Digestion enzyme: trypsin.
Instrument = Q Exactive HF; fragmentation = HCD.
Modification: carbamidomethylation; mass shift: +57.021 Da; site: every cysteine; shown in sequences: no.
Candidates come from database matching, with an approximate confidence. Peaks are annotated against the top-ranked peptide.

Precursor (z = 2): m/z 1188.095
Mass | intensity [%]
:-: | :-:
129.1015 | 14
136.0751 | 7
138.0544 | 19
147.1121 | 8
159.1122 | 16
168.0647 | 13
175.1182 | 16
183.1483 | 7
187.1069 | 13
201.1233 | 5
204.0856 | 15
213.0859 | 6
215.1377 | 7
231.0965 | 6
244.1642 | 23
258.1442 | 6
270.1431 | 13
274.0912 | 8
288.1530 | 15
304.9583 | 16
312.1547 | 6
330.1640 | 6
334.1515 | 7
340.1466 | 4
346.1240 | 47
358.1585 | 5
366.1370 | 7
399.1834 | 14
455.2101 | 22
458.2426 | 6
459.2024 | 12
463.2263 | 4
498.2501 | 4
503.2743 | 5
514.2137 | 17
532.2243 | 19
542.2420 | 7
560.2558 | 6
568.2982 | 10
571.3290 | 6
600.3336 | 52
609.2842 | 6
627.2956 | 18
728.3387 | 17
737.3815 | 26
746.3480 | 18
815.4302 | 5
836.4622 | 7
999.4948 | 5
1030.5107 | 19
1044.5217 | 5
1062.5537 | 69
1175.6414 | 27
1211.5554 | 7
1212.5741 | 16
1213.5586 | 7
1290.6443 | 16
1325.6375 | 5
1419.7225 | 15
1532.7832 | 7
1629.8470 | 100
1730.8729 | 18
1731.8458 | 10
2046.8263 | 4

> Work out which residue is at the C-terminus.
It is lysine (K).

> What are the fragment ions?
147.1121 y1 | 503.2743 y4 | 600.3336 y5 | 737.3815 y6 | 836.4622 y7 | 1062.5537 y9 | 1175.6414 y10 | 1290.6443 y11 | 1419.7225 y12 | 1532.7832 y13 | 1629.8470 y14 | 815.4302 y14++ | 1730.8729 y15 | 1044.5217 y18++ | 187.1069 b2 | 288.1530 b3 | 532.2243 b5 | 746.3480 b7 | 129.1015 y1-H2O | 258.1442 y2-NH3 | 270.1431 b3-H2O | 399.1834 b4-H2O | 514.2137 b5-H2O | 627.2956 b6-H2O | 728.3387 b7-H2O | 159.1122 a2 | 201.1233 int VT | 213.0859 int PD | 215.1377 int LT | 231.0965 int TE | 312.1547 int VTE-H2O | 330.1640 int VTE | 340.1466 int EDL-H2O | 346.1240 int TED | 358.1585 int EDL | 455.2101 int PIED | 463.2263 int PEVH | 568.2982 int PIEDI

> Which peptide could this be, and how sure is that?
* SVTEDLTPIEDIPEVHPDLQK (0.99)

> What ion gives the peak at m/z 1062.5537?
That's y9 at m/z 1062.5537, in other words the last 9 residues (PEVHPDLQK), charge 1+.

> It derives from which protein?
ATP-dependent RNA helicase DDX51 (Ddx51, Q6P9R1), residues 163 to 183.